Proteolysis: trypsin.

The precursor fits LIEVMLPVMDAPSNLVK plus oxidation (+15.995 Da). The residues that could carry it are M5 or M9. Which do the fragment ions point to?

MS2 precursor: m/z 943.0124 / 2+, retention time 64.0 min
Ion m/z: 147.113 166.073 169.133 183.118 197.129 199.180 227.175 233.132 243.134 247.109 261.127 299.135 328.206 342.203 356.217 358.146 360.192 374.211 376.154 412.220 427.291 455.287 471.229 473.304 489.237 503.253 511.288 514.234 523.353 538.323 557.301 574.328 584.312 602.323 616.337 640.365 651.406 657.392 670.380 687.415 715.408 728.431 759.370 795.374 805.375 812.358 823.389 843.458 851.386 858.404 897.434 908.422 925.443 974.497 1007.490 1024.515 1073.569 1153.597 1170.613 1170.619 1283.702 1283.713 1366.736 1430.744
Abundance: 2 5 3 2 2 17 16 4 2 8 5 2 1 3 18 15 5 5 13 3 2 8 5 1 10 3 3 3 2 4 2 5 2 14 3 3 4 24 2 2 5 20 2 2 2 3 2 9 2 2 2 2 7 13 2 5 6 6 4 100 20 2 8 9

Take b5 at 602.323, y11 at 1170.619 and y12 at 1283.702: this evidence fits M5 and not M9. So it is M5: LIEVM(+15.99)LPVMDAPSNLVK.

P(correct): 99%
Peaks accounted for: {"y1": 147.11, "internal-PV-28": 169.13, "internal-PV": 197.13, "a2": 199.18, "b2": 227.18, "internal-M(+15.99)L-28": 233.13, "internal-IE": 243.13, "internal-VM(+15.99)": 247.11, "internal-M(+15.99)L": 261.13, "internal-PSN": 299.14, "internal-IEV": 342.20, "b3": 356.22, "internal-EVM(+15.99)-18": 358.15, "internal-VM(+15.99)L": 360.19, "internal-EVM(+15.99)": 376.15, "internal-PSNL": 412.22, "a4": 427.29, "b4": 455.29, "y4": 473.30, "internal-IEVM(+15.99)": 489.24, "internal-PSNLV": 511.29, "internal-PVMDA": 514.23, "b5-64": 538.32, "a5": 574.33, "b5-18": 584.31, "b5": 602.32, "y6-17": 640.37, "b6-64": 651.41, "y6": 657.39, "a6": 687.42, "b6": 715.41, "y7": 728.43, "y8": 843.46, "y9": 974.50, "y10": 1073.57, "y11-17": 1153.60, "y11": 1170.62, "y12": 1283.70, "y13-64": 1366.74, "y13": 1430.74}